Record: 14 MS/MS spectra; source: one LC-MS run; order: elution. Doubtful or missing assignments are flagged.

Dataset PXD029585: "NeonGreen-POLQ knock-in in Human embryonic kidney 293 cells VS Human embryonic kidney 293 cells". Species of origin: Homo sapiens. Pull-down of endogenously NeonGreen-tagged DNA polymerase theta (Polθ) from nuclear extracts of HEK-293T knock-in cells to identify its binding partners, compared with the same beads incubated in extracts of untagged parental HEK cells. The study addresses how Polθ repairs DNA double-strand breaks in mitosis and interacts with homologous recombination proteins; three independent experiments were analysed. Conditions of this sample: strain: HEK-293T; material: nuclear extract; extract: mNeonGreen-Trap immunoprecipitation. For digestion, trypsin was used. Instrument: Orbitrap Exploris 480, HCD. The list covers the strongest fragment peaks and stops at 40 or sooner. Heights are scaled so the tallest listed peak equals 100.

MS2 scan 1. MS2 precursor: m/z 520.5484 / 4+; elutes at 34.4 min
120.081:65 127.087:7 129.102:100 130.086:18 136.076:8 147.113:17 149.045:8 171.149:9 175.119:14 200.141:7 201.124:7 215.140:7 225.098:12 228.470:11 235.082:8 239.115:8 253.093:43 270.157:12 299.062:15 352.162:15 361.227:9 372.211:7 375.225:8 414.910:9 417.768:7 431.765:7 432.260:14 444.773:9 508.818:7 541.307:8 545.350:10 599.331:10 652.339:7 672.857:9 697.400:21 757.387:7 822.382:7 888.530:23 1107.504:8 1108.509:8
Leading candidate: LENHVNDIKKPFVIKER, highly likely
Intensity explained: 27%
Bonds covered: 6 of 16
Species: Homo sapiens
Interpreted peaks:
175.119 → y1
432.260 → y3
545.350 → y4
888.530 → y7
444.773 → y7(2+)
508.818 → y8(2+)
822.382 → b7
215.140 → a2
120.081 → F immonium

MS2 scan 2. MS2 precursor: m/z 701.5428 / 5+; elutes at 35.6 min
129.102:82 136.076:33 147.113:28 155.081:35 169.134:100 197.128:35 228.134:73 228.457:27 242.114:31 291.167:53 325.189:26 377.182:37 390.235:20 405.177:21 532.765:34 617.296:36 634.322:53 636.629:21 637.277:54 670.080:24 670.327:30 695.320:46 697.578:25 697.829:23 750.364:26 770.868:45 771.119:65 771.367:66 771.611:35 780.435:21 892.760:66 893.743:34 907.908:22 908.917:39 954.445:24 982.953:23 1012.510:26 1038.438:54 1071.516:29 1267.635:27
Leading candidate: LNPVPGSYPTQSCHPHLSPSHPVSQTQHASGQK, about even
Interpreted peaks:
147.113 → y1
1071.516 → y10
1267.635 → y12
634.322 → y12(2+)
892.760 → y25(3+)
228.134 → b2
325.189 → b3
129.102 → y1-H2O
242.114 → PGS internal
405.177 → PGSY internal
136.076 → Y immonium

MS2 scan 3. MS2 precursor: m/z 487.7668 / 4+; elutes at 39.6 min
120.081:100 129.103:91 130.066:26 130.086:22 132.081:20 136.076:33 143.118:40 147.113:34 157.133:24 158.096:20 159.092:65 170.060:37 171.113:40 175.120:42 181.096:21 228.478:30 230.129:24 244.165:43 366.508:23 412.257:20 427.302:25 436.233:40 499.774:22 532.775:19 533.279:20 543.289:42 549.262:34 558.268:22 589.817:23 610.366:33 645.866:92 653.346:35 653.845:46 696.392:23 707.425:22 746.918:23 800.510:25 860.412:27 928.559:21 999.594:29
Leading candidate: WATPTTPGHAQSLSRPLK, highly likely
Intensity explained: 31%
Bonds covered: 6 of 17
Species: Homo sapiens
Interpreted peaks:
147.113 → y1
928.559 → y8
999.594 → y9
645.866 → y12(2+)
696.392 → y13(2+)
746.918 → y14(2+)
129.103 → y1-H2O
130.086 → y1-NH3
230.129 → a2
159.092 → W immonium

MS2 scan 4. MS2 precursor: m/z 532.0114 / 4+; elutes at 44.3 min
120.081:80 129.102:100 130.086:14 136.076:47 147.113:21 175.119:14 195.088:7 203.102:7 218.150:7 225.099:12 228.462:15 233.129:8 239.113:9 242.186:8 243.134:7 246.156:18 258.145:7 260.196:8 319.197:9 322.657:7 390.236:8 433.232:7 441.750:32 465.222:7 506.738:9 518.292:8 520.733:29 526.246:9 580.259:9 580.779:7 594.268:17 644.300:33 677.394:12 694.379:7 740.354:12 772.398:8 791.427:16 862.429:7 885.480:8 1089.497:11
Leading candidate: SHQEHVHGQFFPYAALEK, highly likely
Intensity explained: 53%
Bonds covered: 6 of 17
Species: Homo sapiens
Interpreted peaks:
147.113 → y1
694.379 → y6
791.427 → y7
225.099 → b2
520.733 → b9(2+)
594.268 → b10(2+)
129.102 → y1-H2O
130.086 → y1-NH3
258.145 → y2-H2O
120.081 → F immonium
136.076 → Y immonium

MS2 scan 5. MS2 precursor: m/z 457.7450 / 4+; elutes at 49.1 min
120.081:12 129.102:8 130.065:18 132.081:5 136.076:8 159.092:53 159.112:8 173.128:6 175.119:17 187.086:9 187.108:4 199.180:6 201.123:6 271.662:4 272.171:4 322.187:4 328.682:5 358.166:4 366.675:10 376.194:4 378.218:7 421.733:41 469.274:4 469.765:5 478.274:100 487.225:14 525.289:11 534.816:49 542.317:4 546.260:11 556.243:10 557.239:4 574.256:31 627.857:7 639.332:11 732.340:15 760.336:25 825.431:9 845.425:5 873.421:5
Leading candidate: DRSQSWILSVNPNRR, almost certain
Intensity explained: 83%
Bonds covered: 9 of 14
Species: Homo sapiens
Interpreted peaks:
175.119 → y1
542.317 → y4
271.662 → y4(2+)
328.682 → y5(2+)
378.218 → y6(2+)
421.733 → y7(2+)
478.274 → y8(2+)
534.816 → y9(2+)
627.857 → y10(2+)
487.225 → b4
574.256 → b5
760.336 → b6
873.421 → b7
525.289 → y4-NH3
639.332 → y5-NH3
825.431 → y7-NH3
469.274 → y8-H2O(2+)
469.765 → y8-NH3(2+)
556.243 → b5-H2O
546.260 → a5
732.340 → a6
845.425 → a7
159.112 → SV-CO internal
173.128 → LS-CO internal
187.108 → SV internal
201.123 → LS internal
159.092 → W immonium

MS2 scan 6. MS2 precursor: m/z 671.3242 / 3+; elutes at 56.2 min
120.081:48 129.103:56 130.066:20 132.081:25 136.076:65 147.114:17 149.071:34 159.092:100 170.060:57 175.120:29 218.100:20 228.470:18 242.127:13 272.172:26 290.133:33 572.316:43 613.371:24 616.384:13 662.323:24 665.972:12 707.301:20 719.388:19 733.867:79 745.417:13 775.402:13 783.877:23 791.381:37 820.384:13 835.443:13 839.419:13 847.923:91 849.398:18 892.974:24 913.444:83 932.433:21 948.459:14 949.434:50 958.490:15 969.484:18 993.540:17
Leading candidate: WMIDSRDDFTEERLAK, almost certain
Intensity explained: 46%
Bonds covered: 8 of 15
Species: Homo sapiens
Interpreted peaks:
147.114 → y1
616.384 → y5
745.417 → y6
993.540 → y8
733.867 → y12(2+)
791.381 → y13(2+)
847.923 → y14(2+)
913.444 → y15(2+)
129.103 → y1-H2O
290.133 → a2
120.081 → F immonium
159.092 → W immonium

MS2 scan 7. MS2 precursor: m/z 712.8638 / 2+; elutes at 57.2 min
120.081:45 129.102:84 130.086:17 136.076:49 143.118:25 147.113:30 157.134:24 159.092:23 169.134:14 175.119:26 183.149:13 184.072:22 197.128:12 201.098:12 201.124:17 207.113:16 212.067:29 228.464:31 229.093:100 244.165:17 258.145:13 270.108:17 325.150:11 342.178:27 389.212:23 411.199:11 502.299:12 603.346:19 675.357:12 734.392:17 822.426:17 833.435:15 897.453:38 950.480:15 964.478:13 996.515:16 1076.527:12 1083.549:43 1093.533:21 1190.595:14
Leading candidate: NNISVYMTLNQK, almost certain
Intensity explained: 58%
Bonds covered: 9 of 11
Species: Homo sapiens
Interpreted peaks:
147.113 → y1
389.212 → y3
502.299 → y4
603.346 → y5
734.392 → y6
897.453 → y7
996.515 → y8
1083.549 → y9
229.093 → b2
342.178 → b3
129.102 → y1-H2O
130.086 → y1-NH3
258.145 → y2-NH3
212.067 → b2-NH3
325.150 → b3-NH3
411.199 → b4-H2O
201.098 → a2
201.124 → IS internal
136.076 → Y immonium

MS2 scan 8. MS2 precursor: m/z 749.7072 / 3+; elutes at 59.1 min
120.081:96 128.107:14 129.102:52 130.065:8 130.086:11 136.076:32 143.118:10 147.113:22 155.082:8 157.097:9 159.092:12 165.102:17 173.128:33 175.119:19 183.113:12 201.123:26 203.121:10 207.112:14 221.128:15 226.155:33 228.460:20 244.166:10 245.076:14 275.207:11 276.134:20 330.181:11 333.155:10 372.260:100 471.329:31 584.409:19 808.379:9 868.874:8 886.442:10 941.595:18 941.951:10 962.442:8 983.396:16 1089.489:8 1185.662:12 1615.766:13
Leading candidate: VTFQGVGDEEDEDEIIVPKK, highly likely
Intensity explained: 67%
Bonds covered: 7 of 19
Species: Homo sapiens
Interpreted peaks:
147.113 → y1
275.207 → y2
372.260 → y3
471.329 → y4
584.409 → y5
1615.766 → y14
808.379 → y14(2+)
201.123 → b2
129.102 → y1-H2O
130.086 → y1-NH3
941.951 → y17-NH3(2+)
183.113 → b2-H2O
330.181 → b3-H2O
173.128 → a2
157.097 → GV internal
226.155 → PK internal
245.076 → DE internal
276.134 → FQ internal
333.155 → FQG internal
120.081 → F immonium

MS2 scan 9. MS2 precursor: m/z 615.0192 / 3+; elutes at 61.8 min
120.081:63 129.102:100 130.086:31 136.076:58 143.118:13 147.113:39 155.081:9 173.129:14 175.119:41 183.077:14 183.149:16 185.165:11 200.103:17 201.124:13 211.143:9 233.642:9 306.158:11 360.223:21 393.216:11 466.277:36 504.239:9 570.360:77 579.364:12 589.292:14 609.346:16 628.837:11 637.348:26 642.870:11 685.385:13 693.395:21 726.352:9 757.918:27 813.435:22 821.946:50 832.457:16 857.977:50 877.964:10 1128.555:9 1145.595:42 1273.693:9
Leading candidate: KGTLNRDLLFDPLGGVK, highly likely
Intensity explained: 49%
Bonds covered: 7 of 16
Species: Homo sapiens
Interpreted peaks:
147.113 → y1
360.223 → y4
570.360 → y6
685.385 → y7
832.457 → y8
857.977 → y16(2+)
393.216 → b7(2+)
1273.693 → b11
637.348 → b11(2+)
129.102 → y1-H2O
130.086 → y1-NH3
628.837 → b11-NH3(2+)
609.346 → p-NH3(3+)
120.081 → F immonium

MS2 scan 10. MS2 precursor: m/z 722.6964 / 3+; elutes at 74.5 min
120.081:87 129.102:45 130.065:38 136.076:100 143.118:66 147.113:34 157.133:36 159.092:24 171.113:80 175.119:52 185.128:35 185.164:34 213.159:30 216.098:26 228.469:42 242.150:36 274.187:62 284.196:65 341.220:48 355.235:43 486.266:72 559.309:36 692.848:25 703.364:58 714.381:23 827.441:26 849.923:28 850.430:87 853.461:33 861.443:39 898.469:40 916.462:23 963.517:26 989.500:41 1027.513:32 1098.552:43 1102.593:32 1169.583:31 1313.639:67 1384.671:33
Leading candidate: TNNVLQPGESYLFGSPSDIK, highly likely
Intensity explained: 31%
Bonds covered: 6 of 19
Species: Homo sapiens
Interpreted peaks:
147.113 → y1
559.309 → y5
703.364 → y7
850.430 → y8
963.517 → y9
216.098 → b2
129.102 → y1-H2O
341.220 → VLQ internal
120.081 → F immonium
136.076 → Y immonium
Probable co-eluting peptide: AVLALGGSLAGSAAEASHLVTDR/3 at m/z 722.72, with b2 171.113, y1 175.119, b3 284.196, b4 355.235, y7 827.441, y8 898.469, y9 1027.513, y10 1098.552, y13 1313.639

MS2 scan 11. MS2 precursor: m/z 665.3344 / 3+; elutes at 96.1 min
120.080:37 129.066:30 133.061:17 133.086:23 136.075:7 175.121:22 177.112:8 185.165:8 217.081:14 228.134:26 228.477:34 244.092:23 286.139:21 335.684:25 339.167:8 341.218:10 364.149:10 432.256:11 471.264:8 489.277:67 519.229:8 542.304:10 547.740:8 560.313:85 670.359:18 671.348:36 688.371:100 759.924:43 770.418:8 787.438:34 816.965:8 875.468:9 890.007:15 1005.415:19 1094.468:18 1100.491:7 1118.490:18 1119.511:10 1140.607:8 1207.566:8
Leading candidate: QNM(ox)FLHGSYILREDVR, about even
Interpreted peaks:
175.121 → y1
787.438 → y6
1094.468 → b9
547.740 → b9(2+)
1207.566 → b10
770.418 → y6-NH3
120.080 → F immonium
136.075 → Y immonium

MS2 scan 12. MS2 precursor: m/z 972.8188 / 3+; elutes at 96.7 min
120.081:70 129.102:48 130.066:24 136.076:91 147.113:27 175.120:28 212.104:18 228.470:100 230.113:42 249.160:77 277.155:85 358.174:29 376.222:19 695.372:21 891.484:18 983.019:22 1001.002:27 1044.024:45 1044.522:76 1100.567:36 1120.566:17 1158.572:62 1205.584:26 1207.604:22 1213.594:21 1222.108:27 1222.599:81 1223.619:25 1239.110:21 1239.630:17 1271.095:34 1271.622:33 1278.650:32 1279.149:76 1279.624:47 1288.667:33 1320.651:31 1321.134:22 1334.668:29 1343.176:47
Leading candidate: YLVMDEADRILNM(ox)DFETEVDKILK, about even
Interpreted peaks:
147.113 → y1
1205.584 → y20(2+)
1271.095 → y21(2+)
1320.651 → y22(2+)
277.155 → b2
376.222 → b3
129.102 → y1-H2O
1239.110 → y21-CH4SO(2+)
249.160 → a2
120.081 → F immonium
136.076 → Y immonium

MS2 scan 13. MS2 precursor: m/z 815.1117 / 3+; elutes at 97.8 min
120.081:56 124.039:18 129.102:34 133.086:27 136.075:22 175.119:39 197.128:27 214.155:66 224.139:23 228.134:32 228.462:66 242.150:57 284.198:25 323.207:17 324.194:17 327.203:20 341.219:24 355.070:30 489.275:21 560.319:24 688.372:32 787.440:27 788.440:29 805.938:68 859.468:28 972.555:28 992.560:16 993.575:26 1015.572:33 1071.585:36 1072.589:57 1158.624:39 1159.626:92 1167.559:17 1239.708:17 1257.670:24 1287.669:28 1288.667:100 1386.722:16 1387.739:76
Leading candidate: VQVLTAGSLM(ox)GLGDIISQQLVER, highly likely
Intensity explained: 12%
Bonds covered: 6 of 22
Species: Homo sapiens
Interpreted peaks:
175.119 → y1
859.468 → y7
972.555 → y8
1257.670 → y11
228.134 → b2
327.203 → b3

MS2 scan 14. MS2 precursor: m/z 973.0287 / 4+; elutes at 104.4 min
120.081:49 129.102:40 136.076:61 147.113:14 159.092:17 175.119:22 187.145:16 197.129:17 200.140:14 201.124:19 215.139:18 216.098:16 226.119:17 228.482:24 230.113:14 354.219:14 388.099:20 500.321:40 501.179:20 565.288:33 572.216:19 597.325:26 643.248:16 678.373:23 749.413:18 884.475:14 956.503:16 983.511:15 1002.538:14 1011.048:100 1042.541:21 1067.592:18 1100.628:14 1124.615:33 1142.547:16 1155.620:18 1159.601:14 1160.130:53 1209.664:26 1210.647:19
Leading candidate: LTDPGLSSLSALSTQVANLPNTVQHMLLSDALTPQKK, highly likely
Intensity explained: 56%
Bonds covered: 14 of 36
Species: Homo sapiens
Interpreted peaks:
147.113 → y1
500.321 → y4
201.124 → y5(3+)
1100.628 → y10
1011.048 → y18(2+)
1067.592 → y19(2+)
1124.615 → y20(2+)
1160.130 → y21(2+)
1209.664 → y22(2+)
1002.538 → y28(3+)
215.139 → b2
597.325 → b6
884.475 → b9
1042.541 → b11
1155.620 → b12
129.102 → y1-H2O
197.129 → b2-H2O
187.145 → a2
216.098 → NT internal
226.119 → PQ internal
230.113 → TQ internal